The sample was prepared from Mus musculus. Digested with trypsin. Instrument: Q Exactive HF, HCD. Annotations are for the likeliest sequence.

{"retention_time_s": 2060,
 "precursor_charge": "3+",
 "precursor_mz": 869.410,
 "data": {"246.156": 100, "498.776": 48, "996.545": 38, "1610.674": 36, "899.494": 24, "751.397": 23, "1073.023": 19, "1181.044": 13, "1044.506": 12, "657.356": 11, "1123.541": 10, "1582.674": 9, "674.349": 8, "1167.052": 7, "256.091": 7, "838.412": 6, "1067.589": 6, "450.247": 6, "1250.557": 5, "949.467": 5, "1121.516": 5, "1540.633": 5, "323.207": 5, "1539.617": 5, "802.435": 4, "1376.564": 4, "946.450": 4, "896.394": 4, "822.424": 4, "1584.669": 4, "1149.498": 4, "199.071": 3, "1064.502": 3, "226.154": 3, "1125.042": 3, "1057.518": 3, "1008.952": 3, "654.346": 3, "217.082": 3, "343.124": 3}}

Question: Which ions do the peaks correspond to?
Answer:
* 246.156 = y2
* 498.776 = y9²⁺
* 996.545 = y9
* 1610.674 = b15
* 899.494 = y8
* 1073.023 = y19²⁺
* 1181.044 = b22²⁺
* 1044.506 = y18²⁺
* 1123.541 = b21²⁺
* 1582.674 = a15
* 674.349 = y6
* 1167.052 = y21²⁺
* 256.091 = b3-H2O
* 1067.589 = y10
* 450.247 = y8²⁺
* 1540.633 = b14 13C
* 323.207 = internal-PPK
* 1539.617 = b14
* 802.435 = y7
* 1376.564 = b13
* 946.450 = y16²⁺
* 199.071 = internal-SE-H2O
* 1064.502 = y19-NH3²⁺
* 226.154 = internal-PK
* 654.346 = internal-PKAELD
* 217.082 = internal-SE
* 343.124 = b4-H2O

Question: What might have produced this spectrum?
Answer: GSESTGPVTC[+57.0215]RDEYAPPKAELDAR - very high, 99%

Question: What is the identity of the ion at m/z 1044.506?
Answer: The ion at m/z 1044.506 is y18²⁺, corresponding to the last 18 residues (PVTCRDEYAPPKAELDAR), charge 2+.

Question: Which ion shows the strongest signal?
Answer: At m/z 246.156: y2, corresponding to the last 2 residues (AR), charge 1+.

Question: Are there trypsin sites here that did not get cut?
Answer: The chain stayed uncut after R11 and K18, which makes 2.